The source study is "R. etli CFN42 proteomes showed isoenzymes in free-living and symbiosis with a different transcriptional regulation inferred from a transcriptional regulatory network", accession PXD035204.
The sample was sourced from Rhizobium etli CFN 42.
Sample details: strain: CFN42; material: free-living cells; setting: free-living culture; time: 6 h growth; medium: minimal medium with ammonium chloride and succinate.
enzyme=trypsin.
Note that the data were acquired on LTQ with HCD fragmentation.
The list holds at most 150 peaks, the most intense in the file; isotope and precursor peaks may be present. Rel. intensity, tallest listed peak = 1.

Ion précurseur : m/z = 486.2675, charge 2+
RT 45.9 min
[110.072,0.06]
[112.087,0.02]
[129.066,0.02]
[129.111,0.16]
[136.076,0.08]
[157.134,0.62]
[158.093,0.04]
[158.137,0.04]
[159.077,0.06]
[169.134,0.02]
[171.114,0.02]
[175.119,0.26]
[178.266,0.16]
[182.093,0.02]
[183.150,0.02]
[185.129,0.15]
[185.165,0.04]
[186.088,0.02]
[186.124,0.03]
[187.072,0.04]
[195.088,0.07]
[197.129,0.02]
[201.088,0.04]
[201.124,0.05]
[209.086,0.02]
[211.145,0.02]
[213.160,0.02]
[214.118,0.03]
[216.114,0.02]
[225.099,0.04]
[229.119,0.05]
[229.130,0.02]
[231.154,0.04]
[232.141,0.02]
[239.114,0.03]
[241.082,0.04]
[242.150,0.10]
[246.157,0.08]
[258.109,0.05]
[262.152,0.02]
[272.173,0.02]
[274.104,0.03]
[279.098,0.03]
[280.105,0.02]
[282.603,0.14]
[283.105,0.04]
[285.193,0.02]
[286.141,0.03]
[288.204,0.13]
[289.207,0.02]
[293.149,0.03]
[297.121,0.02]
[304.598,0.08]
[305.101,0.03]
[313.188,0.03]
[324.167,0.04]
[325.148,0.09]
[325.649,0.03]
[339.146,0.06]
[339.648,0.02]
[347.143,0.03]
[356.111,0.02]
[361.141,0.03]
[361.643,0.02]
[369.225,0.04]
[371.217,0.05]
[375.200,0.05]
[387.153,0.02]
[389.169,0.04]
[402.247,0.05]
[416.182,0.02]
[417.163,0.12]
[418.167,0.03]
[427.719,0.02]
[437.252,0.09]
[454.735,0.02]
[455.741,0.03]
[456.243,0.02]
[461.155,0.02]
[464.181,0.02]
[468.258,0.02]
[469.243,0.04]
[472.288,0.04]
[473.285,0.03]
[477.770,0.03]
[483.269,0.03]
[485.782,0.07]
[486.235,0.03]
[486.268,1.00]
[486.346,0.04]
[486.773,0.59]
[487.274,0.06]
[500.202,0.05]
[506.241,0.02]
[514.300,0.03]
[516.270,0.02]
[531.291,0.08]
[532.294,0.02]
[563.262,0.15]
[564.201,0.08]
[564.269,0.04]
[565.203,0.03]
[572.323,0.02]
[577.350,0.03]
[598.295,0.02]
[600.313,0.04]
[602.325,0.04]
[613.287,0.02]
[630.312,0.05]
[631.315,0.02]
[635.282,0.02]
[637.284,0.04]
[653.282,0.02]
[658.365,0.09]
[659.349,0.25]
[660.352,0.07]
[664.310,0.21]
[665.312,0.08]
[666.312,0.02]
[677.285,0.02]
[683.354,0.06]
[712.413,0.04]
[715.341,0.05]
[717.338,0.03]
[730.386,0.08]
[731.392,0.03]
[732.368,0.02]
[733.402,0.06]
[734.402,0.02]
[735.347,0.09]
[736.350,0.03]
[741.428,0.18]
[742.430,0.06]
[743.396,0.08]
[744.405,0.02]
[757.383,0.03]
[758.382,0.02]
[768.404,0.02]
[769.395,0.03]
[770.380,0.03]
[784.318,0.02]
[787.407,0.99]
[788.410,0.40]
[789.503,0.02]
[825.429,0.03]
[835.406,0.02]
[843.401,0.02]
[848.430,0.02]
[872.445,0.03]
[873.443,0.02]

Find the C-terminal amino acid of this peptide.
That is arginine (R).

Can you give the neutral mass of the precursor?
It is 970.520 Da, since (m/z − 1.00728) × 2 gives that value.

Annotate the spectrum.
175.12 y1+, 288.20 y2+, 531.29 y4+, 602.33 y5+, 659.35 y6+, 730.39 y7+, 787.41 y8+, 185.13 b2+, 242.15 b3+, 313.19 b4+, 158.09 y1-NH3+, 769.40 y8-H2O+, 770.38 y8-NH3+, 157.13 a2+, 285.19 a4+, 486.27 parent++, 129.07 GA internal, 171.11 IG internal, 186.09 AN internal, 112.09 imm R-NH3, 158.14 a2+ iso1, 289.21 y2+ iso1, 486.77 parent++ iso1, 487.27 parent++ iso2, 532.29 y4+ iso1, 660.35 y6+ iso1, 731.39 y7+ iso1, 788.41 y8+ iso1

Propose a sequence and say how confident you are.
AIGAGANEIR (prob. 0.99)
Looks chimeric with: VEINGHFR (2+), giving 229.12 b2+, 456.24 b4+, 516.27 y4+, 630.31 y5+, 743.40 y6+, 872.45 y7+